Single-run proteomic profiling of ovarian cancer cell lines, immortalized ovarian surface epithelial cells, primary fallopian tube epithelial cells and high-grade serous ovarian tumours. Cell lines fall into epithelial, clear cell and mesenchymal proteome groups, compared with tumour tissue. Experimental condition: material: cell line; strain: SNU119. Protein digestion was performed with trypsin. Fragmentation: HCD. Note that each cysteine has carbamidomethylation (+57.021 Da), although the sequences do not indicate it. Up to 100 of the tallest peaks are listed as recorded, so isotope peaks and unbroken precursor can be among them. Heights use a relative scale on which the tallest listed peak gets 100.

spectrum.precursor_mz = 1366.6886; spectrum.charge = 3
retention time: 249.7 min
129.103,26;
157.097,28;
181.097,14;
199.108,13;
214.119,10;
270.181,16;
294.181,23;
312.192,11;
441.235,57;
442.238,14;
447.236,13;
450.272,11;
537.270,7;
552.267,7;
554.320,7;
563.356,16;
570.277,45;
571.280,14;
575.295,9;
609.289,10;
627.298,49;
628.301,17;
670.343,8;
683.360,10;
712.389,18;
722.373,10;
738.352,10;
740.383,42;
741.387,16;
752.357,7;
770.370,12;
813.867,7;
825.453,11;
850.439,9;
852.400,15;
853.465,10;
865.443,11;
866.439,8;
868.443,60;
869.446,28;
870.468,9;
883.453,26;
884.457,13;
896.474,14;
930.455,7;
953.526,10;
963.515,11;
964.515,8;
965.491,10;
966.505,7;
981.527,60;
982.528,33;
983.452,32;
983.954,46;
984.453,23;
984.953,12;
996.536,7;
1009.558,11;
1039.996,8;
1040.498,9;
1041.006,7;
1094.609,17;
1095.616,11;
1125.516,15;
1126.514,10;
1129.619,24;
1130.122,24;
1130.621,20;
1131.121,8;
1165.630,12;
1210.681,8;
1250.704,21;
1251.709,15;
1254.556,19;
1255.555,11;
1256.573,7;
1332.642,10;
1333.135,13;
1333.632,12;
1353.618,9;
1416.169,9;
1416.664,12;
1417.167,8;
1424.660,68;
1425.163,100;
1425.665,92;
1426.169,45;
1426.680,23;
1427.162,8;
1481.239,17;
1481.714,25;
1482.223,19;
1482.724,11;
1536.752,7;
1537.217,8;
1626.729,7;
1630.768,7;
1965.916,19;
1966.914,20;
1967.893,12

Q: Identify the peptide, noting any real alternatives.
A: [Carbamyl]-IIPTLEEGLQLPSPTATSQLPLESDAVECLNYQHYK (secure)

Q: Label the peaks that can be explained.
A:
a1+ 129.10
b1+ 157.10
b2+ 270.18
int(IPT-H2O) 294.18
int(IPT) 312.19
int(PTLE) 441.24
int(PTLE) M+1 442.24
y3+ 447.24
b4-H2O+ 450.27
b5-H2O+ 563.36
int(PTLEE) 570.28
int(PTLEE) M+1 571.28
y4+ 575.30
int(PTLEEG) 627.30
int(PTLEEG) M+1 628.30
y5+ 738.35
y13++ 813.87
y6+ 852.40
b8+ 896.47
y7+ 965.49
y16++ 983.45
y16++ M+1 983.95
y16++ M+2 984.45
y16++ M+3 984.95
b9+ 1009.56
y17++ 1040.00
y17++ M+1 1040.50
y17++ M+2 1041.01
y8+ 1125.52
y8+ M+1 1126.51
b11+ 1250.70
b11+ M+1 1251.71
y9+ 1254.56
y9+ M+1 1255.56
y23++ 1332.64
y23++ M+1 1333.14
y23++ M+2 1333.63
y10+ 1353.62
y11+ 1424.66
y11+ M+1 1425.67
y11+ M+2 1426.68
y26++ 1481.24
y27-NH3++ 1536.75
y13+ 1626.73
y16+ 1965.92
y16+ M+1 1966.91

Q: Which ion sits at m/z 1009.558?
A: m/z 1009.558, ion b9+, the first 9 residues (IIPTLEEGL), charge 1+.

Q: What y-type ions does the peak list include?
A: y3, y4, y5, y6, y7, y8, y9, y10, y11, y13, y16, y17, y23 and y26.

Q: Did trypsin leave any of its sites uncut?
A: None were missed.